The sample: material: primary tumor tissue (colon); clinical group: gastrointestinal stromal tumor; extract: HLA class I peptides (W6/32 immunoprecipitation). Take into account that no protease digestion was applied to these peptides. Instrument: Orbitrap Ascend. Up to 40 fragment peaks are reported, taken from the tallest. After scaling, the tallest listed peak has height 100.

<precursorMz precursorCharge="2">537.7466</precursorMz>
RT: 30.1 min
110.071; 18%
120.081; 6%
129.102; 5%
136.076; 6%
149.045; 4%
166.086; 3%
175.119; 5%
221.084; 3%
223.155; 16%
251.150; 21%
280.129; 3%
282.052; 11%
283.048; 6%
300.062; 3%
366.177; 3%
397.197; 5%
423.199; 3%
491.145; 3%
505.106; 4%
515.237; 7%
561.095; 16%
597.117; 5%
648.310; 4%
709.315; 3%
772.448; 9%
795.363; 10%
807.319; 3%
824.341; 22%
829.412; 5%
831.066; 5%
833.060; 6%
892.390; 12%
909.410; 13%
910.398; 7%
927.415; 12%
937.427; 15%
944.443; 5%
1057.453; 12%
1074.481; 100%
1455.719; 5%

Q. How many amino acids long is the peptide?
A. It has 9 residues.

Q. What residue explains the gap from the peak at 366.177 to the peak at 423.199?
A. The residue matching the gap of 57.022 is glycine (G), residue mass 57.021.

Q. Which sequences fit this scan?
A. HLDGKDENF
ID confidence: 99%
Close rivals: none in contention

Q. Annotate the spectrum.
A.
166.086  y1
280.129  y2
709.315  y6
824.341  y7
937.427  y8
251.150  b2
366.177  b3
423.199  b4
795.363  b7
909.410  b8
807.319  y7-17
648.310  b6-18
223.155  a2
1074.481  parent
110.071  H immonium
120.081  F immonium

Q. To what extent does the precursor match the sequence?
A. +0.8 ppm, based on a calculated m/z of 537.7462.

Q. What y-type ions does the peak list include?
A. y1, y2, y6, y7 and y8.